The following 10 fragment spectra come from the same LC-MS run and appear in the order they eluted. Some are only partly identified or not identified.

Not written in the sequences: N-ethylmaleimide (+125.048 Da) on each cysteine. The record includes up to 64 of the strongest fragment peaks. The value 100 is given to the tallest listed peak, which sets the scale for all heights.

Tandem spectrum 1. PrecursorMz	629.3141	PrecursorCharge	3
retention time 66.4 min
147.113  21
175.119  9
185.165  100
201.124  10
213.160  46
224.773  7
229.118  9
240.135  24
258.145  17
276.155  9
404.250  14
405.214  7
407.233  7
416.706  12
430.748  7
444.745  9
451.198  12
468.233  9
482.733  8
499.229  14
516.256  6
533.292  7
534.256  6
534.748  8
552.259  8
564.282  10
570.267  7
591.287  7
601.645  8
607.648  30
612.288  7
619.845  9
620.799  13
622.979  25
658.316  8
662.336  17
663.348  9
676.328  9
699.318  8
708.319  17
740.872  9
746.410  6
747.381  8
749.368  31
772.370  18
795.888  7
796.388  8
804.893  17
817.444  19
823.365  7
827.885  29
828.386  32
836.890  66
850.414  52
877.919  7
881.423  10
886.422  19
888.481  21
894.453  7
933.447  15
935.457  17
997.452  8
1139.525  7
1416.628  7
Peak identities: 147.113 [y1], 185.165 [a2], 201.124 [int VE-28], 213.160 [b2], 229.118 [int VE], 258.145 [y2-18], 276.155 [y2], 404.250 [y3], 405.214 [int EKF], 416.706 [y7-18^2], 444.745 [b8^2], 499.229 [y8^2], 533.292 [y4], 534.256 [int EKFE], 534.748 [y9^2], 570.267 [y10^2], 591.287 [y15^3], 607.648 [p-64^3], 622.979 [p-18^3], 662.336 [y5], 699.318 [y12-18^2], 708.319 [y12^2], 746.410 [b6], 749.368 [y6], 772.370 [y13^2], 796.388 [b14-18^2], 804.893 [y14-64^2], 817.444 [b7], 827.885 [y14-18^2], 828.386 [y14-18^2 M+1], 836.890 [y14^2], 850.414 [y7], 877.919 [y15-17^2], 886.422 [y15^2], 888.481 [b8], 933.447 [y8-64], 997.452 [y8], 1139.525 [y10]
Best hit: LVEKFEAAM(+15.99)TSEEKEK picked at isotope +1 (secure, 99%)

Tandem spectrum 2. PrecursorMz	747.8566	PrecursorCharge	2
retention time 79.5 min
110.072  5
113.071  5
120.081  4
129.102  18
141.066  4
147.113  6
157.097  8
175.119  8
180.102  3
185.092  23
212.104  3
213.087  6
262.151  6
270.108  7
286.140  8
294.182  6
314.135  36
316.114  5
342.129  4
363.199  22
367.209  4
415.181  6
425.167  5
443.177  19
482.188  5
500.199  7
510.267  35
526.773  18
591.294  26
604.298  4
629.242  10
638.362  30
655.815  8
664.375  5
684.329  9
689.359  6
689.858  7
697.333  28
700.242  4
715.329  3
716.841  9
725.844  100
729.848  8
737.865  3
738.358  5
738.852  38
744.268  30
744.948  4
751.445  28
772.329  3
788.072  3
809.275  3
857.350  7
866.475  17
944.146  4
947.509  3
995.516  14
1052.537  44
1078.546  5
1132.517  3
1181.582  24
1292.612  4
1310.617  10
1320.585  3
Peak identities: 120.081 [F immonium], 157.097 [a2], 175.119 [y1], 185.092 [b2], 262.151 [y2], 286.140 [a3], 314.135 [b3], 316.114 [int GEE], 363.199 [y3], 415.181 [a4], 425.167 [b4-18], 443.177 [b4], 482.188 [b5-18], 500.199 [b5], 510.267 [y4], 526.773 [y9^2], 591.294 [y10^2], 629.242 [b6], 638.362 [y5], 655.815 [y11^2], 684.329 [y12^2], 738.852 [p-18^2], 744.268 [b7], 751.445 [y6], 857.350 [b8], 866.475 [y7], 995.516 [y8], 1052.537 [y9], 1132.517 [b10], 1181.582 [y10], 1292.612 [y11-18], 1310.617 [y11], 1320.585 [b12]
Best hit: (+26.02)-TGEEGEDIKFTSR (favoured, 80%)

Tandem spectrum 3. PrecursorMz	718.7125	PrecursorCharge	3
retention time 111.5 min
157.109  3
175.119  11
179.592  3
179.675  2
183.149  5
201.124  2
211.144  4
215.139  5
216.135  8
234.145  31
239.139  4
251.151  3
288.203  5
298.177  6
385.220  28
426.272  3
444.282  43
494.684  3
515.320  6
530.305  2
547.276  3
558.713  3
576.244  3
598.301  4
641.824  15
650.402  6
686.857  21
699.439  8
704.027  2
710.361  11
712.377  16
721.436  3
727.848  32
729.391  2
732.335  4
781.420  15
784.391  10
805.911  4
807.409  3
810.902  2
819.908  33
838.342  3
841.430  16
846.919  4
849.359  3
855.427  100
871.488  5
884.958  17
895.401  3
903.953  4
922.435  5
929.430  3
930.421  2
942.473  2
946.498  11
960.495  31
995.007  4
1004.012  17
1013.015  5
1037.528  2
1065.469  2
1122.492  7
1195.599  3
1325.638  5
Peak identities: 183.149 [int PI-28], 201.124 [int LS], 211.144 [int PI], 216.135 [y2-18], 234.145 [y2], 298.177 [int PLS], 385.220 [b3], 426.272 [y4-18], 444.282 [y4], 515.320 [y5], 641.824 [b11^2], 686.857 [y13^2], 699.439 [y7], 712.377 [p-18^3], 727.848 [b13^2], 781.420 [b7], 784.391 [b14^2], 810.902 [b15-18^2], 819.908 [b15^2], 846.919 [b16-17^2], 855.427 [b16^2], 871.488 [y9], 884.958 [y17^2], 903.953 [b17^2], 942.473 [y18^2], 960.495 [b18^2], 995.007 [b19-18^2], 1004.012 [b19^2]
Best hit: RLDGPIETREDGDLAAPLSK picked at isotope +1 (secure, 99%)

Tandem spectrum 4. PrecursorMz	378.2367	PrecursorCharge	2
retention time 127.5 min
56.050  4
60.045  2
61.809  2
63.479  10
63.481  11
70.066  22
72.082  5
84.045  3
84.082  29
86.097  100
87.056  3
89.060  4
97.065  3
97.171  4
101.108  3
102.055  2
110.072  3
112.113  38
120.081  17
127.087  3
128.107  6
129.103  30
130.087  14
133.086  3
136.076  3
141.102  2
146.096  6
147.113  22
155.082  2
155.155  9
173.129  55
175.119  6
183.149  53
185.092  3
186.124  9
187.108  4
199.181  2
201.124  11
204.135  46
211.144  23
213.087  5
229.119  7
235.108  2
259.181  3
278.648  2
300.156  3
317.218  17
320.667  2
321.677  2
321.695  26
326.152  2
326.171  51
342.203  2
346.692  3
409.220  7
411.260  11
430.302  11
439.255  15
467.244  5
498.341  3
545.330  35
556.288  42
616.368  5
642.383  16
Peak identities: 84.082 [K-17 immonium], 86.097 [L/I immonium], 101.108 [K immonium], 112.113 [a1], 129.103 [y1-18], 130.087 [y1-17], 147.113 [y1], 183.149 [a2], 186.124 [y2-18], 187.108 [y2-17], 201.124 [int DL-28], 204.135 [y2], 211.144 [b2], 229.119 [int DL], 300.156 [int ADL], 317.218 [y3], 326.171 [b3], 342.203 [int DLL], 411.260 [a4], 430.302 [y4], 439.255 [b4], 545.330 [y5], 616.368 [y6]
Best hit: (+26.02)-LADLLGK (probable, 85%)

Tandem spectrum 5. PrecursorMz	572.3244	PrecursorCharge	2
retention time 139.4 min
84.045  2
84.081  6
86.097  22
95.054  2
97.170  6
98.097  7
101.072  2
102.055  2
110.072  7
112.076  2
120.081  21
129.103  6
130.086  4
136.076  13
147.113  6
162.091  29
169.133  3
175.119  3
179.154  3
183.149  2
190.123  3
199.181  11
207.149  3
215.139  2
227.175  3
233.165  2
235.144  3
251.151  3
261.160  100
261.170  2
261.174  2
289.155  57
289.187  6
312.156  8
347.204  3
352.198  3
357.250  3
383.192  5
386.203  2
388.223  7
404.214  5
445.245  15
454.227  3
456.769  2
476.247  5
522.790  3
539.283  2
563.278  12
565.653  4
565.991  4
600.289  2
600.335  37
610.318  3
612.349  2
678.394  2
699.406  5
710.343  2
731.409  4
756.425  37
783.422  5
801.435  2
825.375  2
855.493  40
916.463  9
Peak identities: 84.081 [K-17 immonium], 98.097 [a1], 129.103 [y1-18], 130.086 [y1-17], 136.076 [Y immonium], 147.113 [y1], 261.160 [a2], 289.155 [b2], 289.187 [y3], 312.156 [int PVD], 383.192 [int PVDA], 386.203 [y4-18], 388.223 [b3], 404.214 [y4], 445.245 [b4], 454.227 [int PVDAA], 600.335 [y6], 699.406 [y7], 756.425 [y8], 855.493 [y9]
Best hit: (+26.02)-VYVGVPVDAAK (favoured, 75%)

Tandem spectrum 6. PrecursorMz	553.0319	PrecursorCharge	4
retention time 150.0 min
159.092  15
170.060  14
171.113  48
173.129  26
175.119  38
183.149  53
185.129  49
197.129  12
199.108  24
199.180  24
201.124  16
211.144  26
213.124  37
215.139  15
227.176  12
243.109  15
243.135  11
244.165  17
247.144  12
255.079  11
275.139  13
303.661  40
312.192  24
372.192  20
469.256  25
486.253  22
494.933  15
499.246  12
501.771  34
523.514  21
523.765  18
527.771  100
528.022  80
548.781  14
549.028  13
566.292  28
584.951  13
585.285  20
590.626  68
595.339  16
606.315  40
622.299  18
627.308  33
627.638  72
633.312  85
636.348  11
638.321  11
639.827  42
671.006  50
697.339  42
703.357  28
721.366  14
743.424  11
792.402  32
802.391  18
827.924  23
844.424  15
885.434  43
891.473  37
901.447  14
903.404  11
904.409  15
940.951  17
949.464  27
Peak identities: 159.092 [W immonium], 171.113 [a2], 175.119 [y1], 199.108 [b2], 303.661 [y4^2], 312.192 [b3], 372.192 [y5^2], 469.256 [y3], 494.933 [y11^3], 527.771 [y17^4], 528.022 [y17^4 M+1], 548.781 [p-17^4], 549.028 [p-17^4 M+1], 590.626 [y14^3], 606.315 [y4], 633.312 [y15^3], 639.827 [b11-17^2], 671.006 [y16^3], 703.357 [y17^3], 827.924 [y13^2], 885.434 [y14^2], 940.951 [y15-17^2], 949.464 [y15^2]
Best hit: TPLQN(+0.98)GDRILWGNHHFFR (probable, 95%)

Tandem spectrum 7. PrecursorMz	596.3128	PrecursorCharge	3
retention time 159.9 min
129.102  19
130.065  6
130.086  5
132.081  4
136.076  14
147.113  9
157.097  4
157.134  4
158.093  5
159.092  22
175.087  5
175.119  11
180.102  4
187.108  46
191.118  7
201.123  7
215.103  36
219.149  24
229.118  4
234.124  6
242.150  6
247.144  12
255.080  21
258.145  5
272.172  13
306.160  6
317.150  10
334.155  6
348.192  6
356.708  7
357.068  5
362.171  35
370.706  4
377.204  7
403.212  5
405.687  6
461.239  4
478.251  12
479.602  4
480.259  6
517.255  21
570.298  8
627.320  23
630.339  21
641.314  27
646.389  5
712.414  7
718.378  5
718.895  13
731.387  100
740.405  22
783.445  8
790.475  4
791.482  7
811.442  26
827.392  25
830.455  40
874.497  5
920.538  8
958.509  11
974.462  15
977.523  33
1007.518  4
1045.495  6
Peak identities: 129.102 [y1-18], 130.086 [y1-17], 136.076 [Y immonium], 147.113 [y1], 159.092 [W immonium], 180.102 [y3-18^2], 242.150 [int IGA], 258.145 [y2-18], 370.706 [b8^2], 377.204 [y3], 405.687 [y6-17^2], 478.251 [y4], 570.298 [b6], 627.320 [b7], 641.314 [y5], 712.414 [a8], 740.405 [b8], 783.445 [a9], 811.442 [b9], 827.392 [y6], 958.509 [b10], 974.462 [y7], 1045.495 [y8]
Best hit: GRIGADGLAFWYTTEK picked at isotope +2 (probable, 90%)

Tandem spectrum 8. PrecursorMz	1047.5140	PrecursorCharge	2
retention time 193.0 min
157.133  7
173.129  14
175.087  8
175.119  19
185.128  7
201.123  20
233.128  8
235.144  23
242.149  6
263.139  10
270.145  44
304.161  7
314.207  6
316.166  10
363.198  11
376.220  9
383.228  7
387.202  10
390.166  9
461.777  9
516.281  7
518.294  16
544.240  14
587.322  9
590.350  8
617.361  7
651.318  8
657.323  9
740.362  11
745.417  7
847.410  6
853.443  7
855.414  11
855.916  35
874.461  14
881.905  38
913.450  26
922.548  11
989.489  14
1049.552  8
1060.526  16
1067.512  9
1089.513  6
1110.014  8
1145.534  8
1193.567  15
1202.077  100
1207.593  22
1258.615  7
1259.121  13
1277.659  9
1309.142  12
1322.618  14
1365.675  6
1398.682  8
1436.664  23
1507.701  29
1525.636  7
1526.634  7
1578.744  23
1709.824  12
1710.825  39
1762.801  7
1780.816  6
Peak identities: 173.129 [a2], 175.119 [y1], 201.123 [b2], 304.161 [y2], 314.207 [b3], 387.202 [int LW(+15.99)A], 516.281 [b4], 518.294 [y4], 587.322 [b5], 617.361 [y5], 745.417 [y6], 874.461 [y7], 881.905 [y15-18^2], 989.489 [y8], 1060.526 [y9], 1207.593 [y10], 1322.618 [y11], 1436.664 [y12], 1507.701 [y13], 1578.744 [y14], 1762.801 [y15-18], 1780.816 [y15]
Best hit: SLLW(+15.99)AANDFADEQVTLER (probable, 90%)

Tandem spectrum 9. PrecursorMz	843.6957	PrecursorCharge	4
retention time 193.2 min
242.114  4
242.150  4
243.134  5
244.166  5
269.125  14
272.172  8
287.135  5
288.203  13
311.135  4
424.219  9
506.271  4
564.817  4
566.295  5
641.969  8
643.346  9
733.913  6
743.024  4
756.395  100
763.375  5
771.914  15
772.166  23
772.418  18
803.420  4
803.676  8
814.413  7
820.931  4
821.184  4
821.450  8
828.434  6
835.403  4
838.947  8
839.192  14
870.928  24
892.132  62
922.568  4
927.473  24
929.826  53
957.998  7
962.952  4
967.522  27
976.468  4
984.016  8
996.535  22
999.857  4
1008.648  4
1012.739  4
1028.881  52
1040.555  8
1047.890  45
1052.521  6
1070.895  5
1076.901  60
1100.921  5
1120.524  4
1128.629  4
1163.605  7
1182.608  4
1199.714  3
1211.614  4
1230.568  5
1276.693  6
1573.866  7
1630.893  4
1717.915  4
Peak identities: 242.114 [int SGP], 243.134 [int EL], 269.125 [b4-18], 287.135 [b4], 288.203 [y2], 566.295 [b7-18], 643.346 [y10^2], 756.395 [y12^2], 838.947 [p-18^4], 839.192 [p-17^4], 870.928 [y14^2], 892.132 [y22^3], 927.473 [y15^2], 929.826 [y23^3], 967.522 [y24^3], 984.016 [y16^2], 996.535 [y25^3], 1028.881 [y26^3], 1040.555 [y17^2], 1047.890 [y27^3], 1076.901 [y28^3]
Best hit: AASGPSILPRPEDILINDPELRQEENVELR picked at isotope +1 (secure, 99%)

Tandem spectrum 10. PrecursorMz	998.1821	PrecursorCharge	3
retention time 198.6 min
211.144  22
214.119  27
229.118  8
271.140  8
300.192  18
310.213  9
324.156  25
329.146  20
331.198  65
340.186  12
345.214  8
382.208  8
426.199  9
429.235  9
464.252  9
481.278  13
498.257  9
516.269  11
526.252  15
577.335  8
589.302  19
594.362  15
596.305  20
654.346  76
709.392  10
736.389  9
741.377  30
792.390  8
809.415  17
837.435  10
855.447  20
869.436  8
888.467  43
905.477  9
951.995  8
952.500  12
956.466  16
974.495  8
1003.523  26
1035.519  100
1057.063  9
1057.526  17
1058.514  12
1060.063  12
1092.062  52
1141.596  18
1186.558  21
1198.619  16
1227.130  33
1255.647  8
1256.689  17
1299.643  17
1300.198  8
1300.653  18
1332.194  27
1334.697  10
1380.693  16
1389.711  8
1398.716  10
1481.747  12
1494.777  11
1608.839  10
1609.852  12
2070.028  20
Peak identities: 211.144 [int PL], 214.119 [b2], 229.118 [int DI], 271.140 [int GNV], 310.213 [int VIP], 329.146 [b3], 340.186 [int LEP], 345.214 [y3], 382.208 [int PLGN], 426.199 [b4], 464.252 [y8-17^2], 481.278 [int PLGNV], 589.302 [y5], 594.362 [int PLGNVI], 596.305 [b6], 654.346 [y6-64], 792.390 [b8-17], 809.415 [b8], 888.467 [y24^3], 905.477 [b9-17], 1003.523 [y18-64^2], 1035.519 [y18^2], 1060.063 [y19-64^2], 1092.062 [y19^2], 1141.596 [y20^2], 1198.619 [y21^2], 1227.130 [y22^2], 1256.689 [y11], 1300.198 [y24-64^2], 1332.194 [y24^2], 1380.693 [y25-18^2], 1389.711 [y25^2], 1609.852 [y14-18], 2070.028 [y18]
Best hit: NVDPLGNVIPTEDIEEPKSLLEPM(+15.99)PTK picked at isotope +1 (probable, 90%)

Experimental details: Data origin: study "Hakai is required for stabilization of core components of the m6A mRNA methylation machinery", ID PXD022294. Material from Drosophila melanogaster was analysed. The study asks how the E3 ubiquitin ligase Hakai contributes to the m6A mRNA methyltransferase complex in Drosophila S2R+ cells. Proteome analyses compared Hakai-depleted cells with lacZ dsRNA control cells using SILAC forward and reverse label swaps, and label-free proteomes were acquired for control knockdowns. Experimental condition: strain: S2R+; material: cells; genotype: control knockdown (lacZ dsRNA). Cleaved with trypsin. MS2 spectra: HCD, acquired on Q Exactive Plus.